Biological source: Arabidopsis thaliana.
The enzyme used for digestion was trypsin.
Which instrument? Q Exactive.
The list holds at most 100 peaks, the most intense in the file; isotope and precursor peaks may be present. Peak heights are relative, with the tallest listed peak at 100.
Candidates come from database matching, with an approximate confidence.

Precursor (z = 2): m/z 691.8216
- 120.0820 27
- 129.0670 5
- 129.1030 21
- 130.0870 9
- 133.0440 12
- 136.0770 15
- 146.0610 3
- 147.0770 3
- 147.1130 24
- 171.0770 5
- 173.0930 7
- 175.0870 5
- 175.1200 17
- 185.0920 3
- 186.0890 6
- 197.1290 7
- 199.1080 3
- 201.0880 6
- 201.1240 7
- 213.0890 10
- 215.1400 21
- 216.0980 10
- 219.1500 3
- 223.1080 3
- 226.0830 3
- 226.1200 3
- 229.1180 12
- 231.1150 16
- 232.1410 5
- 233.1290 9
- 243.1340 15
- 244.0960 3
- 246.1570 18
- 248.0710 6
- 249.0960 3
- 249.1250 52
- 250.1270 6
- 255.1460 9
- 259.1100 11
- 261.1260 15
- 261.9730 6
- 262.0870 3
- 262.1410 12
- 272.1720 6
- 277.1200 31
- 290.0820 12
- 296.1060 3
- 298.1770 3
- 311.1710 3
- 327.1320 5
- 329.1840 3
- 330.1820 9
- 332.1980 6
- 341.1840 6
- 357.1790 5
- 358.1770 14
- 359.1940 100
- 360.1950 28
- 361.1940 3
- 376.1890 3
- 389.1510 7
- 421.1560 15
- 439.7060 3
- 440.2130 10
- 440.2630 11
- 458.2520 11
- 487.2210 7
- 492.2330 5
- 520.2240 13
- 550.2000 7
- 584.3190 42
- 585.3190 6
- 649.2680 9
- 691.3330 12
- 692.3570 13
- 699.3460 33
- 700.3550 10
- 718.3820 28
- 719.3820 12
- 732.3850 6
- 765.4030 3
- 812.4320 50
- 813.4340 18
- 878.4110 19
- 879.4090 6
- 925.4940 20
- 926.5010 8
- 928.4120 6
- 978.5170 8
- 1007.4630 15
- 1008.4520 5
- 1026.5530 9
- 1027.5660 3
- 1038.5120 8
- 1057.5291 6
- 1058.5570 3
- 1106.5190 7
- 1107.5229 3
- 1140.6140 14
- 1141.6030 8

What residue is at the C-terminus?
K (lysine).

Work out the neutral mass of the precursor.
(m/z − 1.00728) × 2 = 1381.629 Da.

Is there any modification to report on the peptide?
Yes, the following: carbamidomethylation on C5.

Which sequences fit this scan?
1. EFVEC[+57.0215]PYVPDK, probability 99%

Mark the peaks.
y1 = 147.1130, y2 = 262.1410, y3 = 359.1940, y5^2 = 311.1710, y6 = 718.3820, y7 = 878.4110, y7^2 = 439.7060, y8 = 1007.4630, y9 = 1106.5190, b2 = 277.1200, b3 = 376.1890, y1-H2O = 129.1030, y1-NH3 = 130.0870, y3-H2O = 341.1840, b2-H2O = 259.1100, b3-H2O = 358.1770, b4-H2O = 487.2210, a2 = 249.1250, internal PYV = 360.1950, internal VEC[+57.0215] = 389.1510, internal C[+57.0215]PY = 421.1560, internal C[+57.0215]PYV = 520.2240, internal EC[+57.0215]PY = 550.2000, Imm-F = 120.0820, Imm-C(cam) = 133.0440, Imm-Y = 136.0770, a2 13C = 250.1270, y6 13C = 719.3820, y7 13C = 879.4090, y9 13C = 1107.5229

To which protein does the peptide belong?
F7A19.31 protein (F7A19.31, Q9XI65), residues 208 to 218 (not unique: other genes encoding it, 2).

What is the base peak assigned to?
At m/z 359.1940: y3, corresponding to the last 3 residues (PDK), charge 1+.

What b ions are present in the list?
b2 and b3.